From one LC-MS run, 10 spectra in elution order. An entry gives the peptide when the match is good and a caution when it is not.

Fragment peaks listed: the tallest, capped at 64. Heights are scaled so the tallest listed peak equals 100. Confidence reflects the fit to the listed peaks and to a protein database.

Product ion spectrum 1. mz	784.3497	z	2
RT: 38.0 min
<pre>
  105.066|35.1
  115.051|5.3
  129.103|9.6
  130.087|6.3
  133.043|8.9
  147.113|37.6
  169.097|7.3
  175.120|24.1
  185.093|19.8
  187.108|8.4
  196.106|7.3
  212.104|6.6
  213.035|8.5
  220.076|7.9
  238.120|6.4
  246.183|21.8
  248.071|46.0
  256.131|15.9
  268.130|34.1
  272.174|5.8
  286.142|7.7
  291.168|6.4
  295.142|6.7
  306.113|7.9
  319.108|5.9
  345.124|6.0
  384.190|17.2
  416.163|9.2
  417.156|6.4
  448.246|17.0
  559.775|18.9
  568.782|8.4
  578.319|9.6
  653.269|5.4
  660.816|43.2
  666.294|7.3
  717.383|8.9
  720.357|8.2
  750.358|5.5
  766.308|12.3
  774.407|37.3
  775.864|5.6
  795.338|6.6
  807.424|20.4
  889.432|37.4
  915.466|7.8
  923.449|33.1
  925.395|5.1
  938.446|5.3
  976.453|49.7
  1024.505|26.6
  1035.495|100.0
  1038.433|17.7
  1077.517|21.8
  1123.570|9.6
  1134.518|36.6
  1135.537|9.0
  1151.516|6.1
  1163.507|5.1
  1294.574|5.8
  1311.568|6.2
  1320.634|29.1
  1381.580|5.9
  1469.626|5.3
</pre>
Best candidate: VSSC(cam)GTSN(deam)GPTASDVK [99%]
Peak assignments: [(976.45, "y10+"), (147.11, "y1+"), (889.43, "y9+"), (774.41, "y8+"), (1134.52, "y12+"), (1077.52, "y11+"), (246.18, "y2+"), (448.25, "y4+"), (256.13, "b3-H2O+"), (129.10, "y1-H2O+"), (416.16, "b4-H2O+"), (717.38, "y7+"), (133.04, "imm. C(cam)"), (187.11, "b2+"), (169.10, "b2-H2O+"), (130.09, "y1-NH3+"), (319.11, "int. C(cam)GT"), (1381.58, "y14+"), (1294.57, "y13+")]

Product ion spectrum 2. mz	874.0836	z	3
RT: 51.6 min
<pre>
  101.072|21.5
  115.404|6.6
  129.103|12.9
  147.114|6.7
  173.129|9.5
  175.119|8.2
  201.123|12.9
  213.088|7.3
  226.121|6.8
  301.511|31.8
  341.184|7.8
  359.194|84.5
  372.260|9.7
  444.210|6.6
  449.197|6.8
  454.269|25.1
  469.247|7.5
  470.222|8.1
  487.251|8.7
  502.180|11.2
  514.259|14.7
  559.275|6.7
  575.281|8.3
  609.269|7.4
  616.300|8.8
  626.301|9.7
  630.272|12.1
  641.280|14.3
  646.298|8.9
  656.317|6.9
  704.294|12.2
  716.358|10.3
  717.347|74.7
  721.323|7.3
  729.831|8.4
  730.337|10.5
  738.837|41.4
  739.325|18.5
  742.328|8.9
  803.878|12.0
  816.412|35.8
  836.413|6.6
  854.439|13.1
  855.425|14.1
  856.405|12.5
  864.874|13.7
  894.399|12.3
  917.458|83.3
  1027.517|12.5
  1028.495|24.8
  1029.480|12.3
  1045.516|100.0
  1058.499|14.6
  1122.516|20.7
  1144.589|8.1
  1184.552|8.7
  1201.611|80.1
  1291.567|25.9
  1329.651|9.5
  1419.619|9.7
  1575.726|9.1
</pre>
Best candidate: ISENSK(cam)TGSNSEQGVQTVTEQPDK [70%]
Peak assignments: [(1045.52, "y9+"), (359.19, "y3+"), (917.46, "y8+"), (1201.61, "y11+"), (717.35, "y6+"), (738.84, "b14++"), (816.41, "y7+"), (1291.57, "b12+"), (1028.50, "y9-NH3+"), (101.07, "imm. Q"), (1122.52, "b21-H2O++"), (514.26, "y9-H2O++"), (1058.50, "b20-H2O++"), (129.10, "y1-H2O+"), (201.12, "b2+"), (856.41, "b8-H2O+"), (1027.52, "y9-H2O+"), (894.40, "b17-NH3++"), (730.34, "b14-H2O++ 13C"), (716.36, "b6+"), (1419.62, "b13+"), (1329.65, "y12+"), (173.13, "a2+"), (1575.73, "b15+"), (646.30, "b12++"), (616.30, "y5+"), (487.25, "y4+"), (729.83, "b14-H2O++"), (470.22, "y4-NH3+"), (1144.59, "y10+"), (341.18, "y3-H2O+"), (469.25, "y4-H2O+"), (213.09, "int. PD"), (226.12, "int. QP"), (147.11, "y1+"), (444.21, "b4+")]

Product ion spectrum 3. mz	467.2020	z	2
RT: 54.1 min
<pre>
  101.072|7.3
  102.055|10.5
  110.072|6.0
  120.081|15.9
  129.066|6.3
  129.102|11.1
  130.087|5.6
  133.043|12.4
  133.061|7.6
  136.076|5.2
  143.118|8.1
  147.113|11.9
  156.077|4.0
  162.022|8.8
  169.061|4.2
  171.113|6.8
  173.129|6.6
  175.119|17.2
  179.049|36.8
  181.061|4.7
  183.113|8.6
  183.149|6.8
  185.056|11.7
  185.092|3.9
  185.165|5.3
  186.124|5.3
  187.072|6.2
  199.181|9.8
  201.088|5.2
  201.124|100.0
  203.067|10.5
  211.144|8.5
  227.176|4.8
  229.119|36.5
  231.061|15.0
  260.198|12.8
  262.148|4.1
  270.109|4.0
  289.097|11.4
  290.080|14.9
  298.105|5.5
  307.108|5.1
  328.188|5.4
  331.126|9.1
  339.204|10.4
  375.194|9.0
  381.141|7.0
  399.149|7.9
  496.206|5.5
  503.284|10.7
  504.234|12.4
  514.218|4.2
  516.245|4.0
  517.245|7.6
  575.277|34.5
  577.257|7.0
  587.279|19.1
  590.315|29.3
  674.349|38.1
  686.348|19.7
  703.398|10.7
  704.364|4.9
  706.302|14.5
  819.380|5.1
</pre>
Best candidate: EGETPLQC(cam) [90%]
Peak assignments: [(179.05, "y1+"), (290.08, "y2-NH3+"), (133.04, "imm. C(cam)"), (289.10, "y2-H2O+"), (102.06, "a1+"), (399.15, "b4-H2O+"), (517.25, "y4+"), (101.07, "imm. Q"), (187.07, "b2+"), (298.11, "b3-H2O+"), (496.21, "b5-H2O+"), (307.11, "y2+"), (514.22, "b5+"), (169.06, "b2-H2O+")]

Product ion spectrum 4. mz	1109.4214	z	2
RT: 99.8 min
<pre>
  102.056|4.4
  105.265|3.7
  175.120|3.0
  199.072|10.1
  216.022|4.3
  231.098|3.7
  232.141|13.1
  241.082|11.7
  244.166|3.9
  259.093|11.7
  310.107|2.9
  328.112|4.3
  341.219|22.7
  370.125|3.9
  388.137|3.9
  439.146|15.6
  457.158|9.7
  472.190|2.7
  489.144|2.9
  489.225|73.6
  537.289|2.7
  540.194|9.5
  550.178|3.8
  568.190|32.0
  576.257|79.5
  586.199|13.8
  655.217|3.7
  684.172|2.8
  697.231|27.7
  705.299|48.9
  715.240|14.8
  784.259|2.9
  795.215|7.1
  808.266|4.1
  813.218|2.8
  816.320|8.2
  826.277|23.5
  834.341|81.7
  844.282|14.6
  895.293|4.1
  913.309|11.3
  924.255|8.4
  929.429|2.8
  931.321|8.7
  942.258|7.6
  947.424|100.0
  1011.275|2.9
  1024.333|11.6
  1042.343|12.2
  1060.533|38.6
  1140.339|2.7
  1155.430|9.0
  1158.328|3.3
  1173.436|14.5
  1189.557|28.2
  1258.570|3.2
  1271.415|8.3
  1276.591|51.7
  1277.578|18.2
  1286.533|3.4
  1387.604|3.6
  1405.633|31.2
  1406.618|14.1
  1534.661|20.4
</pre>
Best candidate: EEES(ph)EEESEILEESPC(cam)GR [99%]
Peak assignments: [(947.42, "y8+"), (834.34, "y7+"), (576.26, "y5+"), (489.23, "y4+"), (1276.59, "y11+"), (705.30, "y6+"), (1405.63, "y12+"), (1189.56, "y10+"), (1534.66, "y13+"), (715.24, "b6-H3PO4+"), (844.28, "b7-H3PO4+"), (1173.44, "b10-H3PO4+"), (586.20, "b5-H3PO4+"), (232.14, "y2+"), (241.08, "b2-H2O+"), (259.09, "b2+"), (457.16, "b4-H3PO4+"), (931.32, "b8-H3PO4+"), (924.26, "b7-H2O+"), (1271.42, "b10+"), (816.32, "y7-H2O+"), (942.26, "b7+"), (795.22, "b6-H2O+"), (102.06, "a1+"), (388.14, "b3+"), (370.13, "b3-H2O+"), (231.10, "a2+"), (1387.60, "y12-H2O+"), (1286.53, "b11-H3PO4+"), (1158.33, "b9+"), (1258.57, "y11-H2O+"), (175.12, "y1+"), (1011.28, "b8-H2O+"), (813.22, "b6+"), (684.17, "b5+"), (929.43, "y8-H2O+"), (472.19, "y4-NH3+"), (1140.34, "b9-H2O+")]

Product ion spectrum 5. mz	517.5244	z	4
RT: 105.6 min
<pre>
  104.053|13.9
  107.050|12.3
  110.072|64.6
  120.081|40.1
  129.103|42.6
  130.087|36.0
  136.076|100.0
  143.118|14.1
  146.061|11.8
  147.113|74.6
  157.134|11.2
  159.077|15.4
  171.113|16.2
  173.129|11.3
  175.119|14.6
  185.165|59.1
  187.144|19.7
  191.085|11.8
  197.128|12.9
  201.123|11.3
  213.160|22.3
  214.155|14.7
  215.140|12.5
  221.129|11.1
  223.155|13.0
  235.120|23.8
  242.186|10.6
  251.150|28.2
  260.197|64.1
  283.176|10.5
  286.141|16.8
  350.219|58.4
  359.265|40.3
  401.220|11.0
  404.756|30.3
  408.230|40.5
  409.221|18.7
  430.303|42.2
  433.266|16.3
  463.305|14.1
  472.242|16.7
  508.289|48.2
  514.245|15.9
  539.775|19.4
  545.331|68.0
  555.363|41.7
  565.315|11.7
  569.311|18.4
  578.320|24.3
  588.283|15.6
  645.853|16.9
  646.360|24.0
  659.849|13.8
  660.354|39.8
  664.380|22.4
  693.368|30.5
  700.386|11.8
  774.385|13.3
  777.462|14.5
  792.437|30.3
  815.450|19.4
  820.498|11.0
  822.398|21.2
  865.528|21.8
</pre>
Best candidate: VIHLSNLPHSGYSDN(deam)AVLK as its M+2 isotope [90%]
Peak assignments: [(136.08, "imm. Y"), (147.11, "y1+"), (545.33, "y5+"), (110.07, "imm. H"), (260.20, "y2+"), (185.17, "a2+"), (350.22, "b3+"), (129.10, "y1-H2O+"), (430.30, "y4+"), (359.27, "y3+"), (660.35, "y6+"), (130.09, "y1-NH3+"), (251.15, "int. IH"), (578.32, "b11++"), (235.12, "int. PH"), (664.38, "b6+"), (213.16, "b2+"), (569.31, "b11-H2O++"), (286.14, "int. N(deam)AV"), (171.11, "int. AV"), (777.46, "b7+"), (143.12, "int. AV-CO"), (463.31, "b4+"), (659.85, "b12++"), (223.16, "int. IH-CO"), (173.13, "int. LS-CO"), (201.12, "int. LS"), (242.19, "y2-H2O+")]

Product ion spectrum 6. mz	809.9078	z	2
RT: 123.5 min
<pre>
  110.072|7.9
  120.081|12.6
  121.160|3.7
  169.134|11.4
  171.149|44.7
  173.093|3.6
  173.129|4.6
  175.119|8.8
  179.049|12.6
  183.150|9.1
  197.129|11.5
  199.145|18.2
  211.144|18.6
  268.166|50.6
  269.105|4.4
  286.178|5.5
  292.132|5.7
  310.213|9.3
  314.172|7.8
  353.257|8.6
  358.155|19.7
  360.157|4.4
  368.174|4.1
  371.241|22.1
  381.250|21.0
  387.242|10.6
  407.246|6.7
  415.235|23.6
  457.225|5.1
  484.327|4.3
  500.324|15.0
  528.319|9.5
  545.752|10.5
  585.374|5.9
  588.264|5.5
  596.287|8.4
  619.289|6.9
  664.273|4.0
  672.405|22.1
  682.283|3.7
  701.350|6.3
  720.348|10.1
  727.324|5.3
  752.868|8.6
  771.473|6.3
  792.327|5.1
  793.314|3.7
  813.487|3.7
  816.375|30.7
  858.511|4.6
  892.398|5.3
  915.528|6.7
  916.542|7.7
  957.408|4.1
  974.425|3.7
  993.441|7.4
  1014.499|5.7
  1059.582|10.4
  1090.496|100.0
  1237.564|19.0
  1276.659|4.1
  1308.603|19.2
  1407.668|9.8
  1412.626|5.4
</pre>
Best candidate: IPVAFPTGDANSLC(cam)R as its M+1 isotope [99%]
Peak assignments: [(1090.50, "y10+"), (268.17, "int. PVA"), (415.24, "int. PVAF"), (381.25, "b4+"), (1308.60, "y12+"), (1237.56, "y11+"), (211.14, "b2+"), (500.32, "a5+"), (120.08, "imm. F"), (545.75, "y10++"), (720.35, "y6+"), (1407.67, "y13+"), (528.32, "b5+"), (310.21, "b3+"), (183.15, "a2+"), (175.12, "y1+"), (752.87, "y14++"), (353.26, "a4+"), (993.44, "y9+"), (619.29, "y11++"), (892.40, "y8+")]

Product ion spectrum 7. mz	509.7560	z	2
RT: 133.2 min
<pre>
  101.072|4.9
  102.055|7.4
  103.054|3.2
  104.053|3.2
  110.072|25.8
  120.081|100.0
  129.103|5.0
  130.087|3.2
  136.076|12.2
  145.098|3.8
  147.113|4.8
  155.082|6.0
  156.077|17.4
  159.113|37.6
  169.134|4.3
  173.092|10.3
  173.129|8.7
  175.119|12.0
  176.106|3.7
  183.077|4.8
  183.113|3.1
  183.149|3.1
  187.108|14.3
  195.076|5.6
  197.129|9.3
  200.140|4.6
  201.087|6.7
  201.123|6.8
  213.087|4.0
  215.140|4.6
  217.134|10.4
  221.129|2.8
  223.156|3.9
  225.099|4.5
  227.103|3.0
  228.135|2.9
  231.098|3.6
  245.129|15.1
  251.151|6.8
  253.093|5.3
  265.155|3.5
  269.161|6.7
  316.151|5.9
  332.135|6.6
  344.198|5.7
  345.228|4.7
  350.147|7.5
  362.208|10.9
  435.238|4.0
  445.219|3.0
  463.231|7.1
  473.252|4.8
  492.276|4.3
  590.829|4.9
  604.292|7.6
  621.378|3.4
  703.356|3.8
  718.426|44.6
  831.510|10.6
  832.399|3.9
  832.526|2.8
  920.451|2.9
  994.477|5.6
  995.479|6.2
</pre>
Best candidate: SVEVMGFLH [85%]
Peak assignments: [(120.08, "imm. F"), (159.11, "a2+"), (110.07, "imm. H"), (156.08, "y1+"), (187.11, "b2+"), (604.29, "y5+"), (102.06, "imm. E"), (251.15, "y2-H2O+"), (269.16, "y2+"), (316.15, "b3+"), (473.25, "y4+"), (832.40, "y7+"), (703.36, "y6+"), (104.05, "imm. M")]

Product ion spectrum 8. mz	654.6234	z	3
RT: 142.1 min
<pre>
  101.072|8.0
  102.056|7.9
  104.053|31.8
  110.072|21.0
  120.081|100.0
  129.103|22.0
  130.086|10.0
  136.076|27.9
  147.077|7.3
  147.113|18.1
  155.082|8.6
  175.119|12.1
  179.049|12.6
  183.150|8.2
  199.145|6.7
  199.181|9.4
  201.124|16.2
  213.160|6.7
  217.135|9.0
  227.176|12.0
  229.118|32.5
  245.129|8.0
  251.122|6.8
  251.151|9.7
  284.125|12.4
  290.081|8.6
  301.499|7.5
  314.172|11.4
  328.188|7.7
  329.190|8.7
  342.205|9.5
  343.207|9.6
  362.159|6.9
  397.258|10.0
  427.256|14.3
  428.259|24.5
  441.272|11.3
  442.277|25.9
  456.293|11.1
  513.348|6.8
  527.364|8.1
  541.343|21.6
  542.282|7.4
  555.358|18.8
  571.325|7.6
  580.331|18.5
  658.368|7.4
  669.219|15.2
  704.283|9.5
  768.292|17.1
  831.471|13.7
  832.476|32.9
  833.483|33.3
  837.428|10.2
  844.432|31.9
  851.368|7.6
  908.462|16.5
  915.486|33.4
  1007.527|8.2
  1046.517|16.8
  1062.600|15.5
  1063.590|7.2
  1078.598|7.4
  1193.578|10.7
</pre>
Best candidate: M(ox)DGGEYVFMAGEFNHLK as its M+1 isotope [99%]
Peak assignments: [(120.08, "imm. F"), (844.43, "y7+"), (104.05, "imm. M"), (136.08, "imm. Y"), (129.10, "y1-H2O+"), (110.07, "imm. H"), (147.11, "y1+"), (768.29, "b7+"), (1046.52, "y9+"), (669.22, "b6+"), (1193.58, "y10+"), (397.26, "y3+"), (130.09, "y1-NH3+"), (102.06, "imm. E"), (658.37, "y5+")]

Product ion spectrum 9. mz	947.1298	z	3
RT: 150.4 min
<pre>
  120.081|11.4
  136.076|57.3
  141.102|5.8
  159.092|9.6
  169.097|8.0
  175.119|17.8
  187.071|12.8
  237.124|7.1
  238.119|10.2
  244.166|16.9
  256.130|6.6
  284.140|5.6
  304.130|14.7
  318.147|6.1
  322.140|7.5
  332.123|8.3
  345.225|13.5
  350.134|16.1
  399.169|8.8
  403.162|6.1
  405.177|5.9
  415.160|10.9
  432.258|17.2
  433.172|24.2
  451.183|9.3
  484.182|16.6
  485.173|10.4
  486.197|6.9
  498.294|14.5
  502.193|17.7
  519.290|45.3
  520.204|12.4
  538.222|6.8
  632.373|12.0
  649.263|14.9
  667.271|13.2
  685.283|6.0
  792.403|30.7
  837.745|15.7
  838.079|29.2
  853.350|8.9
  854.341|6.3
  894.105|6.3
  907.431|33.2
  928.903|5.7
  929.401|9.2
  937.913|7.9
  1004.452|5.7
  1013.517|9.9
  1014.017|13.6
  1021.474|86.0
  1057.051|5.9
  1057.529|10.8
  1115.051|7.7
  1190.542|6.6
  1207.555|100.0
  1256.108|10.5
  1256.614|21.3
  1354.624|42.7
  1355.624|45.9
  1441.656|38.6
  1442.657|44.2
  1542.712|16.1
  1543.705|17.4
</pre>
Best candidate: ASPAPWDSPELGSFGSSSSLQHSPALPK as its M+2 isotope [45%]; alternatively ASPAPWDSPELGSFGSSSSLQ(deam)HSPALPK as its M+1 isotope [15%]
The extra dalton could be deamidation or an isotope peak.
Peak assignments, taking the likeliest candidate: [(1442.66, "b14+"), (1256.61, "y24++ 13C"), (244.17, "y2+"), (1014.02, "y20++ 13C"), (120.08, "imm. F"), (1256.11, "y24++"), (238.12, "b3-H2O+"), (1013.52, "y20++"), (159.09, "imm. W"), (1190.54, "b12-H2O+"), (256.13, "b3+"), (1057.05, "y21++")]

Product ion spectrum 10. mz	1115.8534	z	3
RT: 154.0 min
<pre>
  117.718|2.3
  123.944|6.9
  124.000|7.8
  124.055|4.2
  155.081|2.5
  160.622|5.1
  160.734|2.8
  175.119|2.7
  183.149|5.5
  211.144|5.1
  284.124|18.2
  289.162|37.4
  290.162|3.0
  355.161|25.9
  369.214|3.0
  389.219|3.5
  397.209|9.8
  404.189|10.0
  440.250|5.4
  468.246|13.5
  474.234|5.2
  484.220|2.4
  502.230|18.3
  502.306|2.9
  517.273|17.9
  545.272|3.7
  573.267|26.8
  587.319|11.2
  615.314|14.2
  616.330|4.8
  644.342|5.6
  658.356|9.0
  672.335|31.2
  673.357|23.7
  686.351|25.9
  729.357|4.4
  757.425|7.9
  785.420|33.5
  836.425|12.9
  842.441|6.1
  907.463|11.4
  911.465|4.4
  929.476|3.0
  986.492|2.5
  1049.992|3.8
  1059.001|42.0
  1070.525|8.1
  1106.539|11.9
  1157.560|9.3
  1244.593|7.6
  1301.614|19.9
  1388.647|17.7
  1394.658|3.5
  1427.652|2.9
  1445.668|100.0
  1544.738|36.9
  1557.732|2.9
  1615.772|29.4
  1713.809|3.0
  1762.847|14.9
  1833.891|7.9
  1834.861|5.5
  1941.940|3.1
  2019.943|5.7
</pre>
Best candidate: IPGEAFAVGSGSSYAYGVLDGGRRPDM(ox)ATDEAL [85%]
Peak assignments: [(785.42, "b8+"), (686.35, "b7+"), (615.31, "b6+"), (468.25, "b5+"), (1106.54, "b23++"), (587.32, "a6+"), (397.21, "b4+"), (658.36, "a7+"), (757.43, "a8+"), (842.44, "b9+"), (183.15, "a2+"), (440.25, "a5+"), (211.14, "b2+"), (911.47, "b10-H2O+"), (1394.66, "b15+"), (1941.94, "b20+"), (929.48, "b10+"), (1713.81, "b18+"), (369.21, "a4+"), (1557.73, "b16+"), (986.49, "b11+")]

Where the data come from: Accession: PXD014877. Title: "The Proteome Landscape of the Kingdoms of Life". A survey of the proteomes of about 100 taxonomically diverse organisms from all kingdoms of life (bacteria, archaea, protists, fungi, plants, animals), measured with one standardized workflow using a microstructured chromatography column. Eukaryotic digests were split into 8 high-pH reversed-phase fractions, while prokaryotes were measured as single runs. The data are used to compare proteome composition across species and to train peptide property prediction. Automated in-StageTip (PreOmics iST) lysis, reduction and alkylation at 95 °C, trypsin/LysC digestion; eukaryotic peptides fractionated into 8 high-pH reversed-phase fractions; nanoLC on uPAC micropillar columns, label-free DDA on Q Exactive HF-X. Sample details: organism: Gallus gallus; fraction: high-pH fraction 7. The enzyme used for digestion was trypsin. Fragmentation | HCD.